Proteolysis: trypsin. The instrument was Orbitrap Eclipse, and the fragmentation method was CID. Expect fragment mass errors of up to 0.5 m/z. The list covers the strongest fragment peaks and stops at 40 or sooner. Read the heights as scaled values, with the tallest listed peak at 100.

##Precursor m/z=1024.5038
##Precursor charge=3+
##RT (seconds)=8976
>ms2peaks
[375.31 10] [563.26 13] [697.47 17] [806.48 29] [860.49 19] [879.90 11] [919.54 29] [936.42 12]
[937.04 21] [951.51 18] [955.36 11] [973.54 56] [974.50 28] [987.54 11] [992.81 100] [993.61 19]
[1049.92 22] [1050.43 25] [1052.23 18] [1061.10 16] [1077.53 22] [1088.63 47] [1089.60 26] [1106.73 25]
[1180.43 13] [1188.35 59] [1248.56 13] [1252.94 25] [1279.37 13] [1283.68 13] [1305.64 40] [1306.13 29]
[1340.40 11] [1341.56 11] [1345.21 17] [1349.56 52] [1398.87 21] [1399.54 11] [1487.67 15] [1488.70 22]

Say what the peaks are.
375.31 = y3, 563.26 = y5, 806.48 = y7, 919.54 = y8, 1487.67 = y12, 879.90 = y15++, 992.81 = y17++, 1050.43 = y18++, 1106.73 = y19++, 1188.35 = y20++, 1252.94 = y21++, 697.47 = b7, 860.49 = b8, 973.54 = b9, 1088.63 = b10, 1283.68 = b23++, 1349.56 = b24++, 1398.87 = b25++, 1279.37 = y22-H2O++, 1340.40 = b24-H2O++, 974.50 = b9 M+1, 1089.60 = b10 M+1

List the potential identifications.
* AQAILAEYLDPQGTLFC[Carbamidomethyl]NFLDQGMVTR: firm